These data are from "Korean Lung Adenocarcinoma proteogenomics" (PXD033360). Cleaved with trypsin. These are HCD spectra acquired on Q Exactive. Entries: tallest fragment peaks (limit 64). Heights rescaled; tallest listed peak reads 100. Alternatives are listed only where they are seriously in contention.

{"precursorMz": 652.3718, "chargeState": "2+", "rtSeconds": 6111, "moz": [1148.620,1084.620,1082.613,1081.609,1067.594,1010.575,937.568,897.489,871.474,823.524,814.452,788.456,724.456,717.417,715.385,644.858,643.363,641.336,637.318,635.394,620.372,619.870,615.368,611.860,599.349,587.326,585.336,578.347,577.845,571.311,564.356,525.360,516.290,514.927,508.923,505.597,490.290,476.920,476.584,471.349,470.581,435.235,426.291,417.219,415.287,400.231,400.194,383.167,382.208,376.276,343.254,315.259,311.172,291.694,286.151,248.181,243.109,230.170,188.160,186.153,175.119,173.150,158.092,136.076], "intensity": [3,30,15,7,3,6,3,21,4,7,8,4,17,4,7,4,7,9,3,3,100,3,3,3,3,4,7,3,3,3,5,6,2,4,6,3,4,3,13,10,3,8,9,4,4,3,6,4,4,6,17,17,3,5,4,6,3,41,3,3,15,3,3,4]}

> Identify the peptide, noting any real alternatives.
[TMT6plex]-LM[Oxidation]VQAVNQR
ID confidence: very strong

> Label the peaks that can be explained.
158.092 -> y1-NH3; 175.119 -> y1; 230.170 -> cleaved tag; 286.151 -> y2-NH3; 315.259 -> a1; 343.254 -> b1; 400.194 -> y3-NH3; 417.219 -> y3; 426.291 -> b2-CH4SO; 490.290 -> b2; 516.290 -> y4; 525.360 -> b3-CH4SO; 587.326 -> y5; 620.372 -> prec-CH4SO²⁺; 643.363 -> prec-H2O²⁺; 715.385 -> y6; 717.417 -> b4; 724.456 -> b5-CH4SO; 788.456 -> b5; 814.452 -> y7; 823.524 -> b6-CH4SO; 897.489 -> y8-CH4SO; 937.568 -> b7-CH4SO

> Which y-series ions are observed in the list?
y1, y3, y4, y5, y6 and y7.

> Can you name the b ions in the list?
b1, b2, b4 and b5.